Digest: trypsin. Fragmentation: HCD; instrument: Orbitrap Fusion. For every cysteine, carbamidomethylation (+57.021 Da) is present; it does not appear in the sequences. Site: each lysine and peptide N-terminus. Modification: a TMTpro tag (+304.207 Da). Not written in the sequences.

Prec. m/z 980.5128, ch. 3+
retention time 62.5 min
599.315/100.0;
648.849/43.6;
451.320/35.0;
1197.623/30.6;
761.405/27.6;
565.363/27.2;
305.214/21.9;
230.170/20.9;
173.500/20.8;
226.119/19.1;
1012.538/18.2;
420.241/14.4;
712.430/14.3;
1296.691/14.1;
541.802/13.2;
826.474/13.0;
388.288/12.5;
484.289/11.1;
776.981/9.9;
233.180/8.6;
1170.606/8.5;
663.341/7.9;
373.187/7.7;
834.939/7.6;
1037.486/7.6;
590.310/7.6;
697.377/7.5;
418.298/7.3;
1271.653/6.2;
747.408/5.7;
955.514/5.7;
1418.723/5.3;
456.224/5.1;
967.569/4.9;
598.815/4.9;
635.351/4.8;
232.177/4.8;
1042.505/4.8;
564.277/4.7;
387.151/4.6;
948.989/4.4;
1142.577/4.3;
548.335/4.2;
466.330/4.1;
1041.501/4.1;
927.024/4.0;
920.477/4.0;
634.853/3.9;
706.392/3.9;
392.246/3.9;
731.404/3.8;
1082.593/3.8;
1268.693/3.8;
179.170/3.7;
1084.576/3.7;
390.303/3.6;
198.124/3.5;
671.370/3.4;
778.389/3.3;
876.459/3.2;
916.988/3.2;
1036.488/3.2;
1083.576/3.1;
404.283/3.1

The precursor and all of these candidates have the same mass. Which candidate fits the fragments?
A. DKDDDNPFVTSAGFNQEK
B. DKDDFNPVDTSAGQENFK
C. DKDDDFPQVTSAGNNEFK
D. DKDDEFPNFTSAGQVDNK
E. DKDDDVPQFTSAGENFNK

Best fit: E
Counting the matched b and y ions gives 9 for A, 7 for B, 14 for C, 7 for D and 22 for E.

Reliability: very strong
Explained peaks: 198.124: internal PQ-CO | 226.119: internal PQ | 305.214: tag ion | 373.187: internal PQF | 392.246: a1 | 420.241: b1 | 451.320: y1 | 484.289: b3^2+ | 541.802: b4^2+ | 548.335: y2-NH3 | 565.363: y2 | 590.310: b5-H2O^2+ | 599.315: b5^2+ | 648.849: b6^2+ | 697.377: b7^2+ | 712.430: y3 | 761.405: b8^2+ | 778.389: internal KDDD | 826.474: y4 | 834.939: b9^2+ | 876.459: b10-H2O^2+ | 955.514: y5 | 967.569: b3 | 1012.538: y6 | 1082.593: b4 | 1083.576: y7 | 1084.576: y7 isotope | 1170.606: y8 | 1197.623: b5 | 1268.693: a6 | 1271.653: y9 | 1296.691: b6 | 1418.723: y10